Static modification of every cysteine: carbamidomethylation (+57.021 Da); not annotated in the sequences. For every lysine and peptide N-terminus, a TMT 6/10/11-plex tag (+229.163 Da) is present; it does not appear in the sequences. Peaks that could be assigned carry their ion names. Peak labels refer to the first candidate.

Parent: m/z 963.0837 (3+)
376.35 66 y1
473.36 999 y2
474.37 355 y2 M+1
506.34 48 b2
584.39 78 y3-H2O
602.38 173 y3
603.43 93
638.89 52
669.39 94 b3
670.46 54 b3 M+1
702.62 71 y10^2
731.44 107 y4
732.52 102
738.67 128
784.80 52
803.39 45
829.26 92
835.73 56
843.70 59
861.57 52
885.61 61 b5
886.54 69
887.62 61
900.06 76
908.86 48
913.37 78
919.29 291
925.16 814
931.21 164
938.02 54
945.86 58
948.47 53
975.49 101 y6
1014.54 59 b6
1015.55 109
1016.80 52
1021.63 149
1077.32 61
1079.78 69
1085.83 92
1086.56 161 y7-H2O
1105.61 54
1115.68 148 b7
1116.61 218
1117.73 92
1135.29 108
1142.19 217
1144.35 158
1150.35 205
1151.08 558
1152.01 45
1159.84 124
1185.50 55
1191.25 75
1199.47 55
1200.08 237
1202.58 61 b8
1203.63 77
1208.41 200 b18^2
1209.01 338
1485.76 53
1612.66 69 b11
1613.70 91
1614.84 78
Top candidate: IYYSEETSS[+79.9663]DQGNEDEEEPK (confidence 60%); alternatively IYYSEETS[+79.9663]SDQGNEDEEEPK (confidence 30%)
Protein match: 1-phosphatidylinositol 4,5-bisphosphate phosphodiesterase gamma-1 (PLCG1, P19174)
Protein's organism: Homo sapiens

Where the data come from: The sample was prepared from Homo sapiens. Experimental condition: run type: fraction series; strain: Jurkat; material: cells; health: T-cell acute lymphoblastic leukemia cell line; time: 4 hours; tmt channels: vehicle (DMSO) x3, ALV1 1 µM, ALV2 1 µM; fraction: 13. Proteolysis was carried out with trypsin. Spectra were acquired by CID fragmentation; the instrument was Orbitrap Fusion Lumos. Expect fragment mass errors of up to 0.5 m/z.